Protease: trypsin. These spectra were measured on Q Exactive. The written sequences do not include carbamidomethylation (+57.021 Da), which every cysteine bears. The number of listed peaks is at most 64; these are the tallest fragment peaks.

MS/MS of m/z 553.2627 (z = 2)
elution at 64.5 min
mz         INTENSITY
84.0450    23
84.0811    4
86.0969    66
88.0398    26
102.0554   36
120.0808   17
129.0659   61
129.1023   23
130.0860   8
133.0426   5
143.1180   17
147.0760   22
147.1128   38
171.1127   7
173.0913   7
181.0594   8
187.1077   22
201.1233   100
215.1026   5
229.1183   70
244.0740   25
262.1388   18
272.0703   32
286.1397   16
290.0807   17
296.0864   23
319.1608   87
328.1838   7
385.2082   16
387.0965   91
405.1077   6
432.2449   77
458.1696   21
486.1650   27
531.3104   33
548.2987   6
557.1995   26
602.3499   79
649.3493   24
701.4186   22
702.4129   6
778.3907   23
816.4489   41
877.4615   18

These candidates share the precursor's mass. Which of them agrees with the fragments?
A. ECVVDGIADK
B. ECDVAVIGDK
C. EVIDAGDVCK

B, sequence ECDVAVIGDK. Count of matched b and y ions: 4 for A, 10 for B and 2 for C.

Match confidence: secure, 99%
Fragment assignments: 387.0965 is b3-H2O | 319.1608 is y3 | 602.3499 is y6 | 432.2449 is y4 | 86.0969 is L/I immonium | 816.4489 is y8 | 147.1128 is y1 | 102.0554 is a1 | 531.3104 is y5 | 272.0703 is b2-H2O | 486.1650 is b4-H2O | 557.1995 is b5-H2O | 88.0398 is D immonium | 129.1023 is y1-H2O | 84.0450 is E-H2O immonium | 187.1077 is int DV-CO | 701.4186 is y7 | 262.1388 is y2 | 143.1180 is int VA-CO | 290.0807 is b2 | 385.2082 is int DVAV | 286.1397 is int DVA | 130.0860 is y1-NH3 | 171.1127 is int VA | 405.1077 is b3 | 133.0426 is C(cam) immonium | 215.1026 is int DV | 84.0811 is K-NH3 immonium